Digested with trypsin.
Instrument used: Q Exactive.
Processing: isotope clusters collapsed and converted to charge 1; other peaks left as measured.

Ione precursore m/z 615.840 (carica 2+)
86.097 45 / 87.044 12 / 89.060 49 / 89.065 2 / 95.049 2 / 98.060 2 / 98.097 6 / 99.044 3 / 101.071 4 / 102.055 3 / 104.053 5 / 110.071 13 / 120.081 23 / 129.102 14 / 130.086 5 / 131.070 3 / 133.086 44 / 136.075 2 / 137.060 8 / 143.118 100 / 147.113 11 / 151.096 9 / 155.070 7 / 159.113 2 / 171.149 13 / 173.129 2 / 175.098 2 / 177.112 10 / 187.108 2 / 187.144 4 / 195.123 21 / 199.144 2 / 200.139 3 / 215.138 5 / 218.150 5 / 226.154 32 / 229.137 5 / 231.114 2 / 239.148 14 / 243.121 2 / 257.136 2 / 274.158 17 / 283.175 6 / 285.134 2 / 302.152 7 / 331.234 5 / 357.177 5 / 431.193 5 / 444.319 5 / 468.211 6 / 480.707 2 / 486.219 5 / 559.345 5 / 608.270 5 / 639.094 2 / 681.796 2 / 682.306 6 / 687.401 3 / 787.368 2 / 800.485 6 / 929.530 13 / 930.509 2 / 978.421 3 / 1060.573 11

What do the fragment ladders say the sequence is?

Converting the precursor at m/z 615.840 (2+) to neutral mass gives 1229.665 Da.

Starting from water plus a proton (19.018), the y series reads from the C-terminus:
y1 147.113: +128.095 = K
y2 218.150: +71.037 = A
y3 331.234: +113.084 = L/I
y4 444.319: +113.085 = L/I
y5 559.345: +115.026 = D
y6 687.401: +128.056 = Q
y7 800.485: +113.084 = L/I
y8 929.530: +129.045 = E
y9 1060.573: +131.043 = M
Subtract the last y ion from the whole peptide (MH+): 170.10 = L/I with the terminal +57.02

b series, reading in from the N-terminus, initial value a proton (1.007):
b ion 302.152: +301.145 = residues left unassigned
b ion 431.193: +129.041 = E
b ion 787.368: +356.175 = residues left unassigned

Match: [Carbamidomethyl]-IMELQDILAK, calculated mass 1229.669 Da. These steps cannot tell L from I.

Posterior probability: 85%
Assigned peaks: {"Imm-L/I": 86.097, "Imm-Q": 101.071, "Imm-E": 102.055, "Imm-M": 104.053, "y1-H2O": 129.102, "y1-NH3": 130.086, "a1": 143.118, "y1": 147.113, "y2-H2O": 200.139, "y2": 218.150, "a2": 274.158, "b2": 302.152, "y3": 331.234, "internal-LQD": 357.177, "b3": 431.193, "y4": 444.319, "internal-ELQD": 486.219, "y5": 559.345, "y6": 687.401, "b6": 787.368, "y7": 800.485, "y8": 929.530, "y9": 1060.573}